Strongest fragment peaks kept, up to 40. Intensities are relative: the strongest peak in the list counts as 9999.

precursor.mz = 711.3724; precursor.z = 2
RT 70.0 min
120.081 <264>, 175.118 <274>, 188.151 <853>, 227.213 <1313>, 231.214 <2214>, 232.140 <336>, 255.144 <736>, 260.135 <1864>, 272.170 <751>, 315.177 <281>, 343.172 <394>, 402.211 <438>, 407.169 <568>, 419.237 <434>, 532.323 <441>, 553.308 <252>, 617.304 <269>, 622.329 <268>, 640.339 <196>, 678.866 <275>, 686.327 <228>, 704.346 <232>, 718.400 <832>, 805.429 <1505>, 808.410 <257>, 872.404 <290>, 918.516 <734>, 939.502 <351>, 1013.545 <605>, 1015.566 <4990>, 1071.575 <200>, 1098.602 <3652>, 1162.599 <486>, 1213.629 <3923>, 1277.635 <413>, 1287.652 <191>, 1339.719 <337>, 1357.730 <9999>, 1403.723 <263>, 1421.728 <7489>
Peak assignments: y1 +R at 175.118 | y2 +P at 272.170 | y3 +F at 419.237 | y4 +I at 532.323 | y5 +W at 718.400 | y6 +S at 805.429 | y7 +L at 918.516 | y8 +P at 1015.566 | y9 +M[+15.9949] at 1162.599 | b1 +[+144.1021]-D at 260.135 | b2 +M[+15.9949] at 407.169 | b4 +PL at 617.304 | y2-17 at 255.144 | y3-17 at 402.211 | y9-64 at 1098.602 | b2-64 at 343.172 | b4-64 at 553.308 | b5-64 at 640.339 | b5-18 at 686.327 | b6-18 at 872.404 | b7-64 at 939.502 | a1 at 232.140 | precursor at 1421.728 | imm(F) at 120.081
Peptide candidates:
1. [+144.1021]-DM[+15.9949]PLSWIFPR: 99%
PTMs: an iTRAQ 4-plex tag on the N-terminus and oxidation on M2
Formula: C64[13C]3H100N15[15N]O16S
Calculated mass: 1420.7295 Da
Precursor mass error: +0.5 ppm
Explained intensity: 56%
Backbone bonds with an ion: 9 of 9
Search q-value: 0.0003
Residues the ladder does not order: none

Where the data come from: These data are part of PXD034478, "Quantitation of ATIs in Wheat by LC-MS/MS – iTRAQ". The study covers Triticum aestivum and Triticum turgidum subsp. durum. Digested with trypsin. The instrument was Q Exactive HF.